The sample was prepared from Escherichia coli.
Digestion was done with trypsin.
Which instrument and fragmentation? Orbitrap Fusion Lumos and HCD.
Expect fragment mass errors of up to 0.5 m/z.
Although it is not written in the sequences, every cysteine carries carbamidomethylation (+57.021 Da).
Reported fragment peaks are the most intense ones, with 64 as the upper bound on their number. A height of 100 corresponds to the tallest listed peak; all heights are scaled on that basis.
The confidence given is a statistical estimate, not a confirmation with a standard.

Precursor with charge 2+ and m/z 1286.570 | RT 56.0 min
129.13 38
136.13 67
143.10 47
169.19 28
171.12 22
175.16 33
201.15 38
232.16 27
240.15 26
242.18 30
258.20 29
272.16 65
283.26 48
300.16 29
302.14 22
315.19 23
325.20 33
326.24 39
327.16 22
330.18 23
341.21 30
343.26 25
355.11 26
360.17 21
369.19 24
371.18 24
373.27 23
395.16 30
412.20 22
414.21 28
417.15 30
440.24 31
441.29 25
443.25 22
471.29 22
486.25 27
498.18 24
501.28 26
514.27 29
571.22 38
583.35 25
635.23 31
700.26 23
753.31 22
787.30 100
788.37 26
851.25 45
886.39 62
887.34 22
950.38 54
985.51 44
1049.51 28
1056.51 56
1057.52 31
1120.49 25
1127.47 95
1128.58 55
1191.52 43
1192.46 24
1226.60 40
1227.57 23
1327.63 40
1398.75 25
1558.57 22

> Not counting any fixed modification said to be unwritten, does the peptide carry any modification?
Yes (oxidation on M21).

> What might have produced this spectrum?
AAEVDDADYCATVAAVVSEQM(ox)QGR 99%

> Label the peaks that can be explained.
y1 175.16
y2 232.16
y3 360.17
y5 635.23
y7 851.25
y9 1049.51
y10 1120.49
y11 1191.52
b2 143.10
b3 272.16
b4 371.18
b5 486.25
b8 787.30
b6-H2O 583.35
a4 or y3-NH3 343.26
b9 or y8 950.38
imm Y 136.13
b8 M+1 788.37
y11 M+1 1192.46

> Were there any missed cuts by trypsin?
Count: 0.

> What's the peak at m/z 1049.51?
The ion observed at m/z 1049.51 is y9. It represents the last 9 residues (VVSEQMQGR), charge 1+.

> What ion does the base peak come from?
Identity of m/z 787.30: b8 - the first 8 residues (AAEVDDAD), charge 1+.

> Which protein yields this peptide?
Anaerobic ribonucleoside-triphosphate reductase (nrdD, P28903), residues 30 to 53.